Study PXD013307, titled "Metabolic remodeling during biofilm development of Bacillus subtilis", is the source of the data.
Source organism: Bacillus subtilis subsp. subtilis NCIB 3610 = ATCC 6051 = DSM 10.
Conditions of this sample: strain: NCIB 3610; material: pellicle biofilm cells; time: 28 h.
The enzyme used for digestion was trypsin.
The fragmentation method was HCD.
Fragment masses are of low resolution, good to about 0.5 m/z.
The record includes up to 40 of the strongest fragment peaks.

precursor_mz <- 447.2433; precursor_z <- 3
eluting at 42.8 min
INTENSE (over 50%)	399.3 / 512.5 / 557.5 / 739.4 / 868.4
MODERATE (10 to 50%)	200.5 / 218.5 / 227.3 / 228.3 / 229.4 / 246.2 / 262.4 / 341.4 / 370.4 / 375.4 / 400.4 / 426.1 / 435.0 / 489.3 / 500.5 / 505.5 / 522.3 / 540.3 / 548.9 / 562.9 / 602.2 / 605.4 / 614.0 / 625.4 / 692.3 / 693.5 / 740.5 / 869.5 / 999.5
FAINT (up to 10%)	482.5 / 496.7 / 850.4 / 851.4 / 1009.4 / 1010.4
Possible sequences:
1) LLNMENILHSR (confidence 99%)
PTMs: none
Formula: C57H98N18O17S
Theoretical neutral mass: 1338.7078 Da
Intensity explained: 67%
Cleavages seen: 9 of 10
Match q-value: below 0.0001
Source protein: Negative regulator of genetic competence ClpC/MecB (clpC, P37571)
Species: Bacillus subtilis
Observed mass: 1338.708 Da
Annotated peaks:
200.5  y3^2
227.3  b2
262.4  y2
341.4  b3
370.4  y6^2
399.3  y3
400.4  y3+i
435.0  y7^2
500.5  y8^2
512.5  y4
540.3  b9^2
557.5  y9^2
614.0  y10^2
625.4  y5
739.4  y6
740.5  y6+i
850.4  y7-18
868.4  y7
869.5  y7+i
999.5  y8